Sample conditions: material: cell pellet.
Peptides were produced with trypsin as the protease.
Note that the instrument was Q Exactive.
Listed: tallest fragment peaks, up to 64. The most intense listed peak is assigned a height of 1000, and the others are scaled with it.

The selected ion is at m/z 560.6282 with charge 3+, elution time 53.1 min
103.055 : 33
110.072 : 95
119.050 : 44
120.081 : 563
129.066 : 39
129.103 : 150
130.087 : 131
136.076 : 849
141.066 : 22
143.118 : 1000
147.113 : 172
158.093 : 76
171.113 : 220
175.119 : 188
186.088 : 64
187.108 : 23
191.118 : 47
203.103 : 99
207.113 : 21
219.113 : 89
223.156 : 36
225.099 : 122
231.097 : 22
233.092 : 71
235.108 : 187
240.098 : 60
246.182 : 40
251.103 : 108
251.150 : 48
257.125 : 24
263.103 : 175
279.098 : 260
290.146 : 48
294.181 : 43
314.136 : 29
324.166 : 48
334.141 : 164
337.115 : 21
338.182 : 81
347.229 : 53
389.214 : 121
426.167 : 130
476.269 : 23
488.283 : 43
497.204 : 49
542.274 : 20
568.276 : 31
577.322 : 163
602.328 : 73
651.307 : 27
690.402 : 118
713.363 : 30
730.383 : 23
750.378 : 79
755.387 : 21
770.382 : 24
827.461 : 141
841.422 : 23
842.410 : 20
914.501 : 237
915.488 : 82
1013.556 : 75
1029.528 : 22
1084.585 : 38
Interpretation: AVYDFAVSHITETVK
Estimated confidence: very high
Could also be: none close
Formula: C77H118N18O24
Mass error: +3.6 ppm
Bonds covered: 11 of 14
Labelled peaks: 143.118 = a2, 136.076 = imm Y, 120.081 = imm F, 279.098 = YD internal, 914.501 = y8, 171.113 = b2, 235.108 = DF-CO internal, 263.103 = DF internal, 147.113 = y1, 334.141 = DFA internal, 577.322 = y5, 129.103 = y1-H2O, 827.461 = y7, 130.087 = y1-NH3, 426.167 = YDF internal, 225.099 = SH internal, 690.402 = y6, 251.103 = YD-CO internal, 203.103 = TE-CO internal, 110.072 = imm H, 219.113 = FA internal, 338.182 = SHI internal, 1013.556 = y9, 347.229 = y3, 497.204 = YDFA internal, 324.166 = VSH internal, 251.150 = HI internal, 191.118 = FA-CO internal, 246.182 = y2, 1084.585 = y10, 223.156 = HI-CO internal, 187.108 = VS internal, 476.269 = y4, 231.097 = TE internal, 755.387 = y13 2+